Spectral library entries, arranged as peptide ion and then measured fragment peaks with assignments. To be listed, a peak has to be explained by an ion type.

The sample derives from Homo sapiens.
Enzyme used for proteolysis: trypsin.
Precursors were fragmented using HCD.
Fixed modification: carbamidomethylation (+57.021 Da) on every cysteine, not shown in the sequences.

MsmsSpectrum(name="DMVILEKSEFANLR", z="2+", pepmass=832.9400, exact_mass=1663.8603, mz=[175.119, 219.080, 247.075, 346.143, 459.226, 473.279, 603.829, 620.356, 660.370, 836.422, 964.527, 1093.568, 1206.652, 1319.735], height=[54, 132, 711, 1000, 391, 77, 228, 102, 305, 601, 605, 669, 797, 290], ion=["y1+", "a2+", "b2+", "b3+", "b4+", "y4+", "y10++", "y5+", "y11++", "y7+", "y8+", "y9+", "y10+", "y11+"])
Confidence: 0.99

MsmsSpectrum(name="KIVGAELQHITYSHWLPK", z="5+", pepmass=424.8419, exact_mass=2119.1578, mz=[110.073, 129.103, 130.088, 136.077, 147.114, 159.093, 197.130, 215.141, 223.157, 226.156, 242.151, 242.188, 244.168, 251.152, 370.284, 398.279, 427.899, 441.321, 469.317, 508.280, 543.334, 641.344, 680.390, 696.864, 767.431, 1031.542], height=[704, 911, 87, 264, 192, 549, 246, 177, 87, 237, 134, 153, 1000, 159, 243, 616, 183, 189, 376, 155, 204, 169, 149, 190, 172, 137], ion=["H immonium", "y1-H2O+", "y1-NH3+", "Y immonium", "y1+", "W immonium", "internal-IT-H2O", "internal-IT", "internal-HI-CO", "b5-H2O++", "internal-LQ", "b2+", "y2+", "internal-HI", "a4+", "b4+", "y10+++", "a5+", "b5+", "y12+++", "y4+", "y10++", "y5+", "y11-NH3++", "y6+", "y8+"])
Confidence: 0.99